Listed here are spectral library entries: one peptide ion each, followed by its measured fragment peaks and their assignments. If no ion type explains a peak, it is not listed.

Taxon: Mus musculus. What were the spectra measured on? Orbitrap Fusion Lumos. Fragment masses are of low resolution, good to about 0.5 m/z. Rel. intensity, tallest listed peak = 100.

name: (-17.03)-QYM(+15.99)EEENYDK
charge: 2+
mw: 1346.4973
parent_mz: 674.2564
peakList:
  129.20: 81  # y(1)-H2O
  136.15: 84  # immonium Y
  147.11: 97  # y(1)
  244.14: 38  # y(2)-H2O
  247.12: 35  # a(2)
  262.15: 88  # y(2)
  422.16: 100  # b(3)
  425.20: 59  # y(3)
  539.25: 28  # y(4)
  668.27: 32  # y(5)
  797.35: 29  # y(6)
  926.37: 42  # y(7)
Confidence: 99%

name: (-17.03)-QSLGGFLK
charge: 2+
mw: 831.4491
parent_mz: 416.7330
peakList:
  120.22: 31  # immonium F
  129.13: 40  # y(1)-H2O
  147.15: 87  # y(1)
  171.07: 23  # a(2)
  181.12: 12  # b(2)-H2O
  199.12: 18  # b(2)
  260.15: 74  # y(2)
  284.19: 8  # a(3)
  294.12: 14  # b(3)-H2O
  295.11: 18  # b(3)-NH3
  312.10: 21  # b(3)
  369.17: 25  # b(4)
  407.18: 13  # y(3)
  426.21: 10  # b(5)
  464.20: 22  # y(4)
  521.23: 100  # y(5)
  522.21: 30  # y(5) iso1
Confidence: 99%

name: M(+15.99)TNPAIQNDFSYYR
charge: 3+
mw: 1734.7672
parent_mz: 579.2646
peakList:
  136.11: 54  # immonium Y
  175.06: 60  # y(1)
  231.03: 16  # b(2)-H2O
  249.07: 75  # b(2)
  321.11: 31  # y(2)-NH3
  338.24: 30  # y(2)
  345.07: 21  # b(3)-H2O
  363.11: 60  # b(3)
  442.19: 18  # b(4)-H2O
  460.17: 28  # b(4)
  501.25: 38  # y(3)
  514.15: 21  # b(5)-NH3
  531.20: 100  # b(5)
  546.65: 20  # y(8) 2+
  588.15: 90  # y(4)
  589.17: 32  # y(4) iso1
  644.24: 20  # b(6)
  735.21: 68  # y(5)
  736.20: 41  # y(5) iso1
  850.27: 29  # y(6)
  964.27: 53  # y(7)
  965.33: 26  # y(7) iso1
Confidence: 99%

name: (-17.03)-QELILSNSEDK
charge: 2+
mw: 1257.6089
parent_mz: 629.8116
peakList:
  129.10: 40  # y(1)-H2O
  147.13: 55  # y(1)
  244.15: 36  # y(2)-H2O
  262.15: 39  # y(2)
  326.23: 26  # a(3)
  354.24: 50  # b(3)
  355.25: 18  # b(3) iso1
  391.12: 29  # y(3)
  439.25: 32  # a(4)
  460.21: 13  # y(4)-H2O
  467.24: 22  # b(4)
  478.19: 31  # y(4)
  592.30: 19  # y(5)
  679.27: 71  # y(6)
  680.31: 24  # y(6) iso1
  792.35: 100  # y(7)
  793.26: 27  # y(7) iso1
Confidence: 99%